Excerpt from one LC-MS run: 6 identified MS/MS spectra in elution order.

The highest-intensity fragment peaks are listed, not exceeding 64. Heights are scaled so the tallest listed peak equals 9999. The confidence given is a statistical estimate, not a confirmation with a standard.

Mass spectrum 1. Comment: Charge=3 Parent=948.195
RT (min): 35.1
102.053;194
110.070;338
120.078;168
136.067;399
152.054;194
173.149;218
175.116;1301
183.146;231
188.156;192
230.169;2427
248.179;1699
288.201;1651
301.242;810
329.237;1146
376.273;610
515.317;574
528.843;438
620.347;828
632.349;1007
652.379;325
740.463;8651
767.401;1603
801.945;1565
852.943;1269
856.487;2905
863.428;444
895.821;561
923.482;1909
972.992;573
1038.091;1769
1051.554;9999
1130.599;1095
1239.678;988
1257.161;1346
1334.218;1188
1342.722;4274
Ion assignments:
110.07 → Imm-H
175.12 → y1
230.17 → cleaved tag
288.20 → y2
301.24 → a1
329.24 → b1
515.32 → b2
620.35 → b6^2
652.38 → b3
740.46 → y6
767.40 → b4
801.95 → y12^2
856.49 → b8^2
1038.09 → y14^2
1051.55 → b12^2
1130.60 → y10
1239.68 → b6
1257.16 → y17^2
1334.22 → b17^2
Proposed peptide: (tmt)-VWHDK(tmt)DK(tmt)DTSSDPLLELR isolated at M+1 [confident]
Chemical formula: C118[13C]12H208N29[15N]3O38
Theoretical neutral mass: 2840.5641 Da
Protein: WD repeat-containing protein 74 (WDR74, Q6RFH5)
Residues: 111-128

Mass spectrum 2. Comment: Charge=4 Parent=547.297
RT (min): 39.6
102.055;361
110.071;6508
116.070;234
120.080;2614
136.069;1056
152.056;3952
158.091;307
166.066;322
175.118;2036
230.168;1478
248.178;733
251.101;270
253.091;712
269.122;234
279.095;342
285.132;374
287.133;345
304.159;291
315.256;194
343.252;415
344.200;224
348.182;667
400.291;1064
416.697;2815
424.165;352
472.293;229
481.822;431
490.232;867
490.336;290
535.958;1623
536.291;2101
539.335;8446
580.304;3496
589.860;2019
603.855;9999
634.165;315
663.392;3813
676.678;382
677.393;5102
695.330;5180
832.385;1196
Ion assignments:
102.06 → Imm-E
110.07 → Imm-H
120.08 → Imm-F
158.09 → y1-NH3
175.12 → y1
230.17 → cleaved tag
251.10 → internal-YD-CO
253.09 → internal-HD
279.10 → internal-YD
285.13 → internal-FH
287.13 → y2-NH3
304.16 → y2
315.26 → a1
343.25 → b1
400.29 → b3^2
416.70 → y6^2
481.82 → b4^2
490.23 → y7^2
535.96 → b9^3
536.29 → b9^3 isotope
539.34 → b5^2
580.30 → y4
603.86 → b6^2
677.39 → b7^2
695.33 → y5
832.39 → y6
Proposed peptide: (tmt)-LVK(tmt)YDEFHDYLER isolated at M+1 [confident]
Chemical formula: C96[13C]8H155N21[15N]2O28
Theoretical neutral mass: 2184.1621 Da
Protein: Ubiquitin carboxyl-terminal hydrolase 47 (USP47, Q96K76)
Residues: 658-670

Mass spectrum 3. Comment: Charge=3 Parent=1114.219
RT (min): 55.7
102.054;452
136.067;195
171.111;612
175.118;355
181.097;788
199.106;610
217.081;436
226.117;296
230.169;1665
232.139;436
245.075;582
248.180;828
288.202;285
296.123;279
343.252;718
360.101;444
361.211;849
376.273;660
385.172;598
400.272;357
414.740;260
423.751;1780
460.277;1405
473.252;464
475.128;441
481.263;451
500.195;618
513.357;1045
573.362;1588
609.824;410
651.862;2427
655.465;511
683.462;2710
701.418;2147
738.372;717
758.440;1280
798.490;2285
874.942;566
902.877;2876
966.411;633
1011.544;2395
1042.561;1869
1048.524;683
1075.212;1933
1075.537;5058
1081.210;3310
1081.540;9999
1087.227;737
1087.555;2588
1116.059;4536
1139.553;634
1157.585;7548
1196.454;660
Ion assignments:
102.05 → Imm-E
175.12 → y1
181.10 → y3^2
230.17 → cleaved tag
232.14 → y2
361.21 → b1
423.75 → y5^2
460.28 → b2
481.26 → y6^2
573.36 → b3
651.86 → y9^2
701.42 → b4
758.44 → b5
1011.54 → b8-H3PO4
1081.21 → prec-H3PO4^3
1081.54 → prec-H3PO4^3 isotope
1116.06 → y18^2
Proposed peptide: (tmt)-MVIQGPSS(ph)PQGEAMVTDVLEDQK(tmt)EGR isolated at M+1 [fairly confident]; else (tmt)-MVIQGPS(ph)SPQGEAMVTDVLEDQK(tmt)EGR isolated at M+1 [doubtful]
Chemical formula: C132[13C]8H234N35[15N]2O50PS2
Theoretical neutral mass: 3338.6293 Da
Protein: TP53-binding protein 1 (TP53BP1, Q12888)
Residues: 1107-1132

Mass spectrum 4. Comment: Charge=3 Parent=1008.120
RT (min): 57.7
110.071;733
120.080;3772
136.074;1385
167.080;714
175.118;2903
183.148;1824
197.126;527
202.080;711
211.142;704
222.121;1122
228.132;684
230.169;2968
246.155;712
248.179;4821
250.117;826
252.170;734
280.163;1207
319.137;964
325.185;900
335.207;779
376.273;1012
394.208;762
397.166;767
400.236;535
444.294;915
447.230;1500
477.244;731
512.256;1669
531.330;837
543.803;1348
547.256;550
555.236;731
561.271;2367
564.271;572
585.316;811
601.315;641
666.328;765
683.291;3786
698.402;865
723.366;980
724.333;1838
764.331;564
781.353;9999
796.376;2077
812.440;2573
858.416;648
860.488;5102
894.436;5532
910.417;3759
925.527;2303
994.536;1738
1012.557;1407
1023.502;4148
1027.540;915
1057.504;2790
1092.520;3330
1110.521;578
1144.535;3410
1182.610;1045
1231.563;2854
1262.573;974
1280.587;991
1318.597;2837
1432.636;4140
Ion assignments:
136.07 → Imm-Y
175.12 → y1
183.15 → internal-PI-CO
202.08 → internal-NS
211.14 → internal-PI
228.13 → internal-LN
230.17 → cleaved tag
246.16 → y2
325.19 → internal-PIN
397.17 → b1
400.24 → b2-H3PO4
447.23 → y4
555.24 → b3
561.27 → y5
585.32 → b4-H3PO4
683.29 → b4
698.40 → b5-H3PO4
724.33 → y6
764.33 → y7-NH3
781.35 → y7
796.38 → b5
812.44 → b6-H3PO4
894.44 → y8
910.42 → b6
925.53 → b7-H3PO4
1012.56 → b8-H3PO4
1023.50 → b7
1057.50 → y9
1092.52 → b8-H2O
1110.52 → b8
1144.54 → y10
1231.56 → y11
1280.59 → b10-H3PO4
1318.60 → y12
1432.64 → y13
Proposed peptide: (tmt)-S(ph)TGQLNLSTS(ph)PINSSSYLGYNSNAR isolated at M+2 [fairly confident]; else (tmt)-ST(ph)GQLNLSTS(ph)PINSSSYLGYNSNAR isolated at M+2 [doubtful]
Chemical formula: C118[13C]4H197N34[15N]O50P2
Theoretical neutral mass: 3019.3528 Da
Protein: Protein furry homolog-like (FRYL, O94915)
Residues: 1914-1938

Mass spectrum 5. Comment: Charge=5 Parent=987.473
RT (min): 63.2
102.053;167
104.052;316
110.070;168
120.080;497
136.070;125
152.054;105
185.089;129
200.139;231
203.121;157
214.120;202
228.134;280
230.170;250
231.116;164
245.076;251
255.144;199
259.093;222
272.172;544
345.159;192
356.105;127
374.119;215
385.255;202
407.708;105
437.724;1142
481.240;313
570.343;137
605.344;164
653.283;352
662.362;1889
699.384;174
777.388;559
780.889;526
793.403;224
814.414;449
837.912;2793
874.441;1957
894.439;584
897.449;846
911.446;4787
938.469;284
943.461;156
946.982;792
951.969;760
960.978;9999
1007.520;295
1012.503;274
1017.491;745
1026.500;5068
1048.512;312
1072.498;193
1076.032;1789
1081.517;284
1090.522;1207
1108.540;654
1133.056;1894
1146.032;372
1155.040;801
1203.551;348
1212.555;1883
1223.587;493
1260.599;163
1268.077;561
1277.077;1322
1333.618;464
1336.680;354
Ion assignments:
102.05 → Imm-E
104.05 → Imm-M
110.07 → Imm-H
120.08 → Imm-F
200.14 → internal-NL-CO
203.12 → internal-VM-CO
214.12 → internal-VN
228.13 → internal-NL
230.17 → cleaved tag
231.12 → internal-VM
245.08 → internal-ED
255.14 → y2-NH3
259.09 → internal-EE
272.17 → y2
345.16 → internal-MVN
374.12 → internal-EDE
385.26 → y3
437.72 → y8^2
481.24 → y9^2
570.34 → internal-PK(tmt)D
605.34 → y5
662.36 → y6
699.38 → internal-EPK(tmt)D
777.39 → y7
780.89 → b12^2
814.41 → internal-PK(tmt)DED
837.91 → b13^2
874.44 → y8
894.44 → b6
911.45 → b14^2
943.46 → y9-H2O
951.97 → b15-H2O^2
960.98 → b15^2
1007.52 → b7
1017.49 → b16-H2O^2
1026.50 → b16^2
1076.03 → b17^2
1081.52 → y17-H2O^2
1090.52 → y17^2
1108.54 → y10
1133.06 → b18^2
1146.03 → y18-H2O^2
1155.04 → y18^2
1203.55 → y19-H2O^2
1212.56 → y19^2
1223.59 → b9
1268.08 → y20-H2O^2
1277.08 → y20^2
1333.62 → y21^2
1336.68 → b10
Proposed peptide: (tmt)-FAESTEISELSHNFVMVNLEDEEEPK(tmt)DEDFSPDGGYIPR isolated at M+3 [fairly confident]
Chemical formula: C211[13C]8H327N49[15N]2O76S
Theoretical neutral mass: 4929.3221 Da
Protein: Thioredoxin domain-containing protein 12 (TXNDC12, O95881)
Residues: 76-114

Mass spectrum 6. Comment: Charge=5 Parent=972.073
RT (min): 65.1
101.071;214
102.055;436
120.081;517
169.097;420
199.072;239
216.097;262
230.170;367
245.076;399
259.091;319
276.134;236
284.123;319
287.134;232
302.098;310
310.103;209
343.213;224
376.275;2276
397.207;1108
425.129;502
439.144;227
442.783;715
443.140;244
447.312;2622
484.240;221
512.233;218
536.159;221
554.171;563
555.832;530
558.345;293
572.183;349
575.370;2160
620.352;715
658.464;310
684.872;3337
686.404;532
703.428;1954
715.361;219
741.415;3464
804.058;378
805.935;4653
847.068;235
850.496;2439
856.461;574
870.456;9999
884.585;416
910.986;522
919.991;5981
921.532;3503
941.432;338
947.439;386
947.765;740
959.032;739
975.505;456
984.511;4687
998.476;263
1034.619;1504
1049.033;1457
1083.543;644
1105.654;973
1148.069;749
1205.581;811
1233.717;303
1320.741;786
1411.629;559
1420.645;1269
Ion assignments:
101.07 → Imm-Q
102.06 → Imm-E
120.08 → Imm-F
169.10 → internal-AP
216.10 → internal-SQ
230.17 → cleaved tag
245.08 → internal-ED
259.09 → internal-EE
276.13 → internal-FQ
284.12 → internal-DPA
287.13 → internal-SQA
302.10 → internal-DEG
376.28 → y1
397.21 → internal-DPAL
442.78 → b4^2
447.31 → y2
484.24 → internal-PALDS
555.83 → b6^2
558.35 → y3-NH3
575.37 → y3
620.35 → b7^2
658.46 → b2
684.87 → b8^2
686.40 → y4-NH3
703.43 → y4
741.42 → b9^2
805.94 → b10^2
850.50 → y5
870.46 → b11^2
910.99 → b12-H2O^2
919.99 → b12^2
921.53 → y6
959.03 → y16^2
975.51 → b13-H2O^2
984.51 → b13^2
1034.62 → y7
1049.03 → b14^2
1083.54 → b15-H3PO4^2
1105.65 → y8
1148.07 → b16-H3PO4^2
1205.58 → b17-H3PO4^2
1233.72 → y9
1320.74 → y10
1420.65 → b21-H3PO4^2
Proposed peptide: (tmt)-K(tmt)APEPEEEIEEVEES(ph)EDEGEDPALDSLSQAIAFQQAK(tmt) isolated at M+2 [confident]
Chemical formula: C197[13C]12H329N45[15N]3O81P
Theoretical neutral mass: 4853.3152 Da
Protein: Zinc finger CCHC-type and RNA-binding motif-containing protein 1 (ZCRB1, Q8TBF4)
Residues: 141-177

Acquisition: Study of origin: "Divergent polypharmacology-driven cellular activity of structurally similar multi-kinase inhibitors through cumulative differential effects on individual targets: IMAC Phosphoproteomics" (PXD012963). Organism of origin: Homo sapiens. The study compares two structurally related multi-kinase inhibitors, foretinib and cabozantinib, in lung cancer cells to explain their different anticancer activity. This dataset holds IMAC phosphoproteomics of H1155 cells treated with either drug or DMSO in duplicate, with all six samples combined in one TMT 6-plex pool and split into fractions. Conditions of this sample: strain: NCI-H1155; material: cells; health: lung cancer cell line; dose: 1 µM; time: 3 h; extract: IMAC phosphopeptide enrichment; tmt channels: DMSO vehicle, foretinib, cabozantinib (duplicates each). Digestion enzyme: trypsin. Instrument = Q Exactive.